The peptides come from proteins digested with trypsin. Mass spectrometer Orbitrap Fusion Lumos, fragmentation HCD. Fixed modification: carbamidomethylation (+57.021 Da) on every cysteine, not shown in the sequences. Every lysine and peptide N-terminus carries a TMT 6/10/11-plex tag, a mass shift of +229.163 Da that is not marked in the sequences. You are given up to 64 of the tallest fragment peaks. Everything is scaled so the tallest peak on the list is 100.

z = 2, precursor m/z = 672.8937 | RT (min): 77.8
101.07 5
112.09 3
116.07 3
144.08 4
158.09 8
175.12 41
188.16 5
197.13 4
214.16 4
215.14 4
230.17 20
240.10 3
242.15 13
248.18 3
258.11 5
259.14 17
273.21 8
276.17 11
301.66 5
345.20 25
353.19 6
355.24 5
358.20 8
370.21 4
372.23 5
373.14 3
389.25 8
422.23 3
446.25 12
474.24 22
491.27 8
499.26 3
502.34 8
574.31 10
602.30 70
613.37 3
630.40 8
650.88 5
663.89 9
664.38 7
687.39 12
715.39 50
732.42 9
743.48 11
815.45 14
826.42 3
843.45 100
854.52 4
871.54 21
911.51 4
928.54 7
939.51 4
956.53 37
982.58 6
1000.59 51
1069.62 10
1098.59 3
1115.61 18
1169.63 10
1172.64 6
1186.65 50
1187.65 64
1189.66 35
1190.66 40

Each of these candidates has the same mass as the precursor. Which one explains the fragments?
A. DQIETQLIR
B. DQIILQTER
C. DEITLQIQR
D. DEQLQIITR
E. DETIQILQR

Choice D, DEQLQIITR. The b and y ions that match come to 5 for A, 3 for B, 5 for C, 15 for D and 5 for E.

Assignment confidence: secure
Fragment ions: 101.07 = imm. Q; 112.09 = imm. R-17; 158.09 = y1-17; 175.12 = y1; 197.13 = internal IT-18; 214.16 = internal QL-28; 215.14 = internal IT; 230.17 = cleaved tag; 240.10 = internal EQ-18; 242.15 = internal QL; 258.11 = internal EQ; 259.14 = y2-17; 276.17 = y2; 345.20 = b1; 355.24 = internal LQI; 370.21 = internal QLQ; 372.23 = y3-17; 389.25 = y3; 446.25 = a2; 474.24 = b2; 499.26 = internal EQLQ; 502.34 = y4; 574.31 = a3; 602.30 = b3; 613.37 = y5-17; 630.40 = y5; 663.89 = p-18^2; 664.38 = p-17^2; 687.39 = a4; 715.39 = b4; 743.48 = y6; 815.45 = a5; 826.42 = b5-17; 843.45 = b5; 854.52 = y7-17; 871.54 = y7; 928.54 = a6; 939.51 = b6-17; 956.53 = b6; 982.58 = y8-18; 1000.59 = y8; 1069.62 = b7